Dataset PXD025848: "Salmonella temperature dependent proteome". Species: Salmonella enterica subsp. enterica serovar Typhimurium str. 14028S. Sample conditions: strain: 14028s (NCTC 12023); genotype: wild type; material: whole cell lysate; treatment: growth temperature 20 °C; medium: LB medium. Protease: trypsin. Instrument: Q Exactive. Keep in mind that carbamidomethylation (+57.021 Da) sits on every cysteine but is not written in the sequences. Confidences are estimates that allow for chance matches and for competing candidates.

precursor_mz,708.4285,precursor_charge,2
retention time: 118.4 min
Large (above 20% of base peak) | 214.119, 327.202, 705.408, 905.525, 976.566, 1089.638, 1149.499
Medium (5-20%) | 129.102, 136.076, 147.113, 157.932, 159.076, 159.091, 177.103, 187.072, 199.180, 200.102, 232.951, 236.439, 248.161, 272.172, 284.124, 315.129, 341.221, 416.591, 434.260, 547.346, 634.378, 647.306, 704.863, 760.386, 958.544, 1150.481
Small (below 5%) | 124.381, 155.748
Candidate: VNLIASLASLSVTK 0.99
Elemental formula: C63H114N16O20
Share of listed intensity explained: 69%
Backbone bonds with an ion: 10 of 13
Measured neutral mass: 1414.842 Da
Order not shown by the fragments: V1-N2, S6-L7, S11-V12
Fragment assignments:
| m/z | ion |
|---|---|
| 129.102 | y1-H2O |
| 147.113 | y1 |
| 159.076 | AS internal |
| 214.119 | b2 |
| 248.161 | y2 |
| 327.202 | b3 |
| 434.260 | y4 |
| 547.346 | y5 |
| 634.378 | y6 |
| 705.408 | y7 |
| 905.525 | y9 |
| 958.544 | y10-H2O |
| 976.566 | y10 |
| 1089.638 | y11 |